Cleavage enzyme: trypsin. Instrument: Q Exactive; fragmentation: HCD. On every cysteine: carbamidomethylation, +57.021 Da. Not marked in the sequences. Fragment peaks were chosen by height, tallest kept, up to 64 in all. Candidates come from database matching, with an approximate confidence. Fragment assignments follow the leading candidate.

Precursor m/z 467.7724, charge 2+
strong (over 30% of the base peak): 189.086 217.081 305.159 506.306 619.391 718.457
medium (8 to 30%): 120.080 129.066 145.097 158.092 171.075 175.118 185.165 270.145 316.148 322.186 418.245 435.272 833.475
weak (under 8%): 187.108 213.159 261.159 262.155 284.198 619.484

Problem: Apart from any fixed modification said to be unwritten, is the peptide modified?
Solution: No, there is none to report.

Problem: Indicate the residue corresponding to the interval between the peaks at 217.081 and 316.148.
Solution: The difference is 99.067, which corresponds to valine (V), residue mass 99.068.

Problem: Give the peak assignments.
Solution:
120.080	imm F
158.092	y1-NH3
175.118	y1
185.165	internal VL-CO
189.086	a2
213.159	internal VL
217.081	b2
261.159	internal LF
284.198	internal VLA
305.159	y2-NH3
316.148	b3
322.186	y2
418.245	y3-NH3
435.272	y3
506.306	y4
619.391	y5
718.457	y6
833.475	y7

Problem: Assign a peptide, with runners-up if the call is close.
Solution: TDVLALFR
Probability correct: 99%
Other contenders: none in contention

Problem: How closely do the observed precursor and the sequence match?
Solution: m/z (calc) = 467.7715; error = +2.0 ppm.

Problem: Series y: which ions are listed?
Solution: y1, y2, y3, y4, y5, y6 and y7.

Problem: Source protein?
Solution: Ribulose bisphosphate carboxylase large chain (rbcL, Q9TK52), residues 38 to 45.

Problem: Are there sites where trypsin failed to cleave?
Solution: No, none.